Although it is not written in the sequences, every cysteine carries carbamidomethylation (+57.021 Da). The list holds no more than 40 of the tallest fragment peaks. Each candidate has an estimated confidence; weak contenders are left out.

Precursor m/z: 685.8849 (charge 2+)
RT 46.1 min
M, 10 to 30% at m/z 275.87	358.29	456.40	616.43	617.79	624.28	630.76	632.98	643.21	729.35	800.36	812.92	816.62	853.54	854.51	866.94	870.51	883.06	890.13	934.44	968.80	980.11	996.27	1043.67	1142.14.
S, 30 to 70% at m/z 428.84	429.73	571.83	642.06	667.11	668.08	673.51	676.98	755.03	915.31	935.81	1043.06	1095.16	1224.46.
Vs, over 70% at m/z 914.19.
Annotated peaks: y2 +EK (275.87), y6 (729.35), y7 +A (800.36), y8 +N (914.19), y10(2+) +VE (571.83), b6 (642.06), b7 +I (755.03), b8 +Q (883.06), b9 +I (996.27), b10 +V (1095.16), b11 +E (1224.46), p-H2O(2+) (676.98), b6 isotope (643.21), y8 isotope (915.31)
Best hit: DLVENAIQIVEK
Certainty: 99%
Elemental formula: C60H103N15O21; Calculated monoisotopic mass: 1369.7453 Da; Precursor error: +7.3 ppm; Intensity explained: 42%; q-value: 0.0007; Protein: ATP-dependent protease ATPase subunit HslU (hslU, A0A2T5IKV0); Location: 105-116; Protein's organism: Trichococcus patagoniensis

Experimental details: The sample derives from Trichococcus patagoniensis. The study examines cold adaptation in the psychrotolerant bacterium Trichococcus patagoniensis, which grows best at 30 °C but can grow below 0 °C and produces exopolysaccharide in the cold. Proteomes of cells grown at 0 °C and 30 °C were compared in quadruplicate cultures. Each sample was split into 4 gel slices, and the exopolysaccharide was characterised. The sample: strain: DSM 18806T; material: cells; treatment: growth at 0 °C; extract: French press lysate, in-gel tryptic digest; fraction: gel slice b. Enzymatic digestion was performed using trypsin. MS instrument: LTQ Orbitrap | fragmentation: CID. Expect fragment mass errors of up to 0.5 m/z.